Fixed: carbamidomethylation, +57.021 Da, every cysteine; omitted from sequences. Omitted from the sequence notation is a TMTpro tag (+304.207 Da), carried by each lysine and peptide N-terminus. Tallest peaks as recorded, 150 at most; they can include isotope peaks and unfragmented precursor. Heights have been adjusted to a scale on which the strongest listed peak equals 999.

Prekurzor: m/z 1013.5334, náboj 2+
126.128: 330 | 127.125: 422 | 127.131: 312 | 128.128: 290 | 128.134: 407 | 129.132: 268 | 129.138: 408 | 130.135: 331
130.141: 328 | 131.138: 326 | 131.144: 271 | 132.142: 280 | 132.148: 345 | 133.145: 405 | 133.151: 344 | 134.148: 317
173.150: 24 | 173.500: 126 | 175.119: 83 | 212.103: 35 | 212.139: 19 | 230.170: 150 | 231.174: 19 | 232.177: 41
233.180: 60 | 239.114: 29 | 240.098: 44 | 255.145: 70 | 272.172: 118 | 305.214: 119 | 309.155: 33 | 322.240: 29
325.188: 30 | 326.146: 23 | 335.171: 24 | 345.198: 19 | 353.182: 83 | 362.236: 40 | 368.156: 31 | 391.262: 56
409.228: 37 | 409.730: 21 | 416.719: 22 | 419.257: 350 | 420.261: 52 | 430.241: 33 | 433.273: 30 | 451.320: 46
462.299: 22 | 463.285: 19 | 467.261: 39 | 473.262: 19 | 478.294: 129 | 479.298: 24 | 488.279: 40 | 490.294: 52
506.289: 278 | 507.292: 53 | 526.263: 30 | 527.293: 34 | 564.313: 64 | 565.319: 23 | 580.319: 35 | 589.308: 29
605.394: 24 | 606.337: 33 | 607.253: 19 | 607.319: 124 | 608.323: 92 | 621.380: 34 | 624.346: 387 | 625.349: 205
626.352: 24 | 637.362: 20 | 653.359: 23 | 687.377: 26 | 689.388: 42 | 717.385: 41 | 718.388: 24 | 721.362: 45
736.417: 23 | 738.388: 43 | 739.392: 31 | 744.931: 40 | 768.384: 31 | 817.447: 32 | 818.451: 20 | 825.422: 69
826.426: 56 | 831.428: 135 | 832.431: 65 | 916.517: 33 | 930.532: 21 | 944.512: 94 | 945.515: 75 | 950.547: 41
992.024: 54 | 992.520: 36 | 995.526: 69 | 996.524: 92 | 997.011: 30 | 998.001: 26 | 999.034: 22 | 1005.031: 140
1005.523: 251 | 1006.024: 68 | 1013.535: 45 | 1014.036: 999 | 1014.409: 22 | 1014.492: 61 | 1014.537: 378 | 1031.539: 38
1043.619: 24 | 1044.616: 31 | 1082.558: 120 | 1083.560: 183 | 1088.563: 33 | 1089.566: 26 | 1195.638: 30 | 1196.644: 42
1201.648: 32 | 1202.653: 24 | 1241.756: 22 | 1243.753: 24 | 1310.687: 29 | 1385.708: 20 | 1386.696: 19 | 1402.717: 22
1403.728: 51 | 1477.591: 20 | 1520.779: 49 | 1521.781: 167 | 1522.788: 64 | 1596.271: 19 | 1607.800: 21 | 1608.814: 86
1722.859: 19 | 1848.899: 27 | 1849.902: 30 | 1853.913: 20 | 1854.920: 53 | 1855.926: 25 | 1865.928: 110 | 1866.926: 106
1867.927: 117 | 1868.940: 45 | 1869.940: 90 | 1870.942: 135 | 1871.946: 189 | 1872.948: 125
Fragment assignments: 126.128 is reporter ion, 127.125 is reporter ion, 127.131 is reporter ion, 128.128 is reporter ion, 128.134 is reporter ion, 129.132 is reporter ion, 129.138 is reporter ion, 130.135 is reporter ion, 130.141 is reporter ion, 131.138 is reporter ion, 131.144 is reporter ion, 132.142 is reporter ion, 132.148 is reporter ion, 133.145 is reporter ion, 133.151 is reporter ion, 134.148 is reporter ion, 175.119 is y1, 212.103 is internal-PN, 255.145 is y2-NH3, 272.172 is y2, 305.214 is whole tag, 309.155 is internal-NPP, 326.146 is internal-PNN, 353.182 is internal-PPGT, 391.262 is a1, 419.257 is b1, 420.261 is b1+i, 430.241 is y4, 478.294 is a2, 479.298 is a2+i, 488.279 is b2-H2O, 506.289 is b2, 507.292 is b2+i, 526.263 is internal-PNNIS, 527.293 is y5, 606.337 is y6-H2O, 607.319 is y6-NH3, 608.323 is y6-NH3+i, 624.346 is y6, 625.349 is y6+i, 626.352 is y6+2i, 689.388 is a4, 717.385 is b4, 718.388 is b4+i, 721.362 is y7-NH3, 738.388 is y7, 739.392 is y7+i, 825.422 is y8, 826.426 is y8+i, 831.428 is b5, 832.431 is b5+i, 916.517 is a6, 944.512 is b6, 945.515 is b6+i, 995.526 is y10, 1013.535 is precursor(2+), 1031.539 is b7, 1082.558 is y11, 1088.563 is b8, 1089.566 is b8+i, 1195.638 is y12, 1196.644 is y12+i, 1201.648 is b9, 1202.653 is b9+i, 1385.708 is b11-NH3, 1402.717 is b11, 1520.779 is y15, 1607.800 is y16
Ranked matches:
1. NSPNNISGISNPPGTPR (confident)
Modified residues: only the fixed ones; Molecular formula: C79[13C]7H141N25[15N]2O29; Matched intensity: 63%; Bond coverage: 14 of 16; Protein's organism: Rattus norvegicus; Observed mass: 2025.052 Da

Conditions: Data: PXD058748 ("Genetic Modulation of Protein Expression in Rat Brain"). This one is from Rattus norvegicus. Conditions of this sample: material: whole brain. Digest: trypsin. Spectra were recorded on Orbitrap Fusion using HCD fragmentation.